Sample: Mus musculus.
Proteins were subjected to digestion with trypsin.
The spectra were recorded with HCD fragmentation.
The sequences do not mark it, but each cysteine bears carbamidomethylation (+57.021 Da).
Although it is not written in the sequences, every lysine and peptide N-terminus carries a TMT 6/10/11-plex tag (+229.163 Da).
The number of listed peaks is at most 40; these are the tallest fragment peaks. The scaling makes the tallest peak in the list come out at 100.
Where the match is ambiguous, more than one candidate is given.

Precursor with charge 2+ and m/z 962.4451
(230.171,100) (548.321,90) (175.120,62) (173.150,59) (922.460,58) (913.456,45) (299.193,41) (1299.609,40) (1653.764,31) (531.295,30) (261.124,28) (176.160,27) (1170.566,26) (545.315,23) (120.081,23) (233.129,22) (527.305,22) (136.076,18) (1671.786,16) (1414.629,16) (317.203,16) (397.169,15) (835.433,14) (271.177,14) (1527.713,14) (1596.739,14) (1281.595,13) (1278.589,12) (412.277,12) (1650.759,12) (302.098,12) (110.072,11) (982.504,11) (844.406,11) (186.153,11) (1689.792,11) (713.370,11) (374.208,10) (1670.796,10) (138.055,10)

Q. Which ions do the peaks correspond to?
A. 230.171 is tag ion | 548.321 is y4 | 175.120 is y1 | 913.456 is p-H3PO4^2+ | 1299.609 is y11 | 531.295 is y4-NH3 | 261.124 is PY internal | 1170.566 is y10 | 120.081 is imm F | 233.129 is PY-CO internal | 527.305 is b3-H3PO4 | 136.076 is imm Y | 1414.629 is y12 | 397.169 is b1 | 835.433 is y7 | 271.177 is y2-NH3 | 1527.713 is y13 | 1281.595 is y11-H2O | 1278.589 is b10-H3PO4 | 412.277 is b2-H3PO4 | 302.098 is DEG internal | 982.504 is y8 | 844.406 is b6-H3PO4 | 713.370 is b5-H3PO4 | 374.208 is PYL internal

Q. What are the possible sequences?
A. S[Phospho]IDEGMFSAEPYLR - 99%

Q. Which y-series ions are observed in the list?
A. y1, y4, y7, y8, y10, y11, y12 and y13.